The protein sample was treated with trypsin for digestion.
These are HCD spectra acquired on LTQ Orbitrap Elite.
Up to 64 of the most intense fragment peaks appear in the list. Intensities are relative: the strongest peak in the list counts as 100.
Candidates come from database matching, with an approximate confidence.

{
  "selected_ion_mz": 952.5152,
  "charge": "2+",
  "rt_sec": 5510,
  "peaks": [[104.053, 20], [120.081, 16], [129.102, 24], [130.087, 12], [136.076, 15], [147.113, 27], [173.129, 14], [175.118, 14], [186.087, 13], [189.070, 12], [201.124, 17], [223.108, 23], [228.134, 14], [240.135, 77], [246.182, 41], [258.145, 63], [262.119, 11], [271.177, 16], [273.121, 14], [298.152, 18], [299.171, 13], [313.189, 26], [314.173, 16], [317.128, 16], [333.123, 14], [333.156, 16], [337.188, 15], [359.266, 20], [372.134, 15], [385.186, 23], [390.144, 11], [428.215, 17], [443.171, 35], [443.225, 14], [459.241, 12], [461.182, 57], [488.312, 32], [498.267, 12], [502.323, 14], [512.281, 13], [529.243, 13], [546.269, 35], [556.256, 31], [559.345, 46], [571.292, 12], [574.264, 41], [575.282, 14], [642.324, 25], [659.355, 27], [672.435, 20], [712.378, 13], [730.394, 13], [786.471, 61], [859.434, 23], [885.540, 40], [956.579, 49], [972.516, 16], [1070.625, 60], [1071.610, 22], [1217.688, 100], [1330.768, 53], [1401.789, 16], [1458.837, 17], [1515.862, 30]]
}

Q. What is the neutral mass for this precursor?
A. From (m/z − 1.00728) × 2 we get 1903.016 Da.

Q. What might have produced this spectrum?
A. {"ISGMGGAIFNAVNIAEIVK": "high"}

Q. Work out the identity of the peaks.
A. 147.113: y1 | 246.182: y2 | 359.266: y3 | 488.312: y4 | 559.345: y5 | 672.435: y6 | 786.471: y7 | 885.540: y8 | 956.579: y9 | 1070.625: y10 | 1217.688: y11 | 1330.768: y12 | 1458.837: y14 | 1515.862: y15 | 201.124: b2 | 258.145: b3 | 574.264: b7 | 129.102: y1-18 | 130.087: y1-17 | 240.135: b3-18 | 556.256: b7-18 | 173.129: a2 | 546.269: a7 | 186.087: int NA | 189.070: int GM | 228.134: int NI | 262.119: int FN | 299.171: int NIA | 314.173: int IAE | 317.128: int MGGA | 333.123: int SGMG | 333.156: int FNA | 428.215: int NIAE | 104.053: immonium M | 120.081: immonium F

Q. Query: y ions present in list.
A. y1, y2, y3, y4, y5, y6, y7, y8, y9, y10, y11, y12, y14 and y15.

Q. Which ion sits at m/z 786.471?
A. mz=786.471; ion=y7; description=the last 7 residues (NIAEIVK), charge 1+

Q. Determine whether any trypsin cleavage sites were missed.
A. No site was missed.

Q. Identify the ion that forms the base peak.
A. At m/z 1217.688 the ion is y11, which denotes the last 11 residues (FNAVNIAEIVK), charge 1+.